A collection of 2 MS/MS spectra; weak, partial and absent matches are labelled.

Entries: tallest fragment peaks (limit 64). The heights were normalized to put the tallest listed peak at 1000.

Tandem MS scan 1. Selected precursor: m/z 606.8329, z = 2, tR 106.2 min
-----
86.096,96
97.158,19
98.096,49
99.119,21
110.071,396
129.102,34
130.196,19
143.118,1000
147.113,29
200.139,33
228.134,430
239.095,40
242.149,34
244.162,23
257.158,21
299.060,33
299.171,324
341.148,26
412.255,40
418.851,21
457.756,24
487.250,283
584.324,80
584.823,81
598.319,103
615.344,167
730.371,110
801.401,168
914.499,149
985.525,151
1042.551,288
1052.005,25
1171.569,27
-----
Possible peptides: {"[Carbamidomethyl]-IGALADKPNEK": "80%"}
Explained peaks: imm L/I = 86.096; y1-H2O = 129.102; a1 = 143.118; y1 = 147.113; a2 = 200.139; b2 = 228.134; GAL internal = 242.149; b3 = 299.171; PNE internal = 341.148; b4 = 412.255; y4 = 487.250; b6 = 598.319; y5 = 615.344; y6 = 730.371; y7 = 801.401; y8 = 914.499; y9 = 985.525; y10 = 1042.551

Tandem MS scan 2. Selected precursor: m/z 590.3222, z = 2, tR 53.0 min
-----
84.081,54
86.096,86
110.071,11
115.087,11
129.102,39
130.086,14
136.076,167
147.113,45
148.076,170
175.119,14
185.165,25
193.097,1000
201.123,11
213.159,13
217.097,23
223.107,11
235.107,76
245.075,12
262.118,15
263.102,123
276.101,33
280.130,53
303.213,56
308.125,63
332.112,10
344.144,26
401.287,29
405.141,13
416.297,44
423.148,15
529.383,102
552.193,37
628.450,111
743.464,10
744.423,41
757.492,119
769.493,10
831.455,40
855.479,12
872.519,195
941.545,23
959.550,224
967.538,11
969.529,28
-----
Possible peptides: {"[Carbamidomethyl]-YSDEVIIRK": "80%"}
Explained peaks: imm K-NH3 = 84.081; imm L/I = 86.096; y1-H2O = 129.102; y1-NH3 = 130.086; imm Y = 136.076; y1 = 147.113; VI-CO internal = 185.165; a1 = 193.097; VI internal = 213.159; DE internal = 245.075; a2 = 280.130; y2 = 303.213; b2 = 308.125; DEV internal = 344.144; b3-H2O = 405.141; y3 = 416.297; b3 = 423.148; y4 = 529.383; b4 = 552.193; y5 = 628.450; y6 = 757.492; y7 = 872.519; y8-H2O = 941.545; y8 = 959.550

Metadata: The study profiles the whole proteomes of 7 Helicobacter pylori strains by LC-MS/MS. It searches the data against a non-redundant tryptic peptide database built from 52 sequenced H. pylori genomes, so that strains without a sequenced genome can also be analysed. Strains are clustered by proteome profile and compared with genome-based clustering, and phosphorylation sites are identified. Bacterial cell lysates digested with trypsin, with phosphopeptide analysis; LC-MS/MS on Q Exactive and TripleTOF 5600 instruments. The sample was digested using trypsin.